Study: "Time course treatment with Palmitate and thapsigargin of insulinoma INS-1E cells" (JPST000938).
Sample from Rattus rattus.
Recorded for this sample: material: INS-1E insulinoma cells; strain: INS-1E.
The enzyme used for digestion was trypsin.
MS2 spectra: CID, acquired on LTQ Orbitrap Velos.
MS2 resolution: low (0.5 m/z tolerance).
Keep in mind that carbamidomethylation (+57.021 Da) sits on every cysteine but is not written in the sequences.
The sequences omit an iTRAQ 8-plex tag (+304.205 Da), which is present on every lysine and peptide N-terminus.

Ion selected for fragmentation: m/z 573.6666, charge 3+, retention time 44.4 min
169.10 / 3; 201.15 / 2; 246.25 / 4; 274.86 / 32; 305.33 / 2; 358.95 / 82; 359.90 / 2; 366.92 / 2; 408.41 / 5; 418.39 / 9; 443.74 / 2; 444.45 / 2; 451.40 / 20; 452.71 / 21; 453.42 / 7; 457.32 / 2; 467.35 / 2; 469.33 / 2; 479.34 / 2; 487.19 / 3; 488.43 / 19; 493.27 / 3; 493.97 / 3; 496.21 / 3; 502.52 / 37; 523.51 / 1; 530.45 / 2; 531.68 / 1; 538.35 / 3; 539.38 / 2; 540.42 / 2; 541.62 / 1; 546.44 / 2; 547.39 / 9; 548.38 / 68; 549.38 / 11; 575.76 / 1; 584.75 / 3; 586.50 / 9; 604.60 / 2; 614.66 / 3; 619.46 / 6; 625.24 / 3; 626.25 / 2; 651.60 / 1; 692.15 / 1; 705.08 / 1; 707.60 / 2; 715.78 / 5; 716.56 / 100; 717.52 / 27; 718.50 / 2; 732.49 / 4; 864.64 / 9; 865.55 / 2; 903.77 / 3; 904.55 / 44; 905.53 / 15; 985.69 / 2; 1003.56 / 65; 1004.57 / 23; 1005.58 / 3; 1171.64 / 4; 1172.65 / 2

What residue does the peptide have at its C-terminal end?
Lysine [K].

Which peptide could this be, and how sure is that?
LEGQGDVPAPK, very high, 99%

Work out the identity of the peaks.
y2++ = 274.86; y4++ = 358.95; y5++ = 408.41; b1 = 418.39; y1 = 451.40; b6++ = 452.71; b7-H2O++ = 493.27; b7++ = 502.52; b2 = 547.39; y2 = 548.38; y2 isotope = 549.38; b9++ or b3-H2O = 586.50; b3 = 604.60; y3 = 619.46; y4 = 716.56; y4 isotope = 717.52; b4 = 732.49; b6 = 904.55; b6 isotope = 905.53; b7 = 1003.56; b7 isotope = 1004.57; b9 = 1171.64

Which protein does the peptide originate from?
Protein SGT1 homolog (Sugt1, B0BN85, Rattus norvegicus), residues 228 to 238.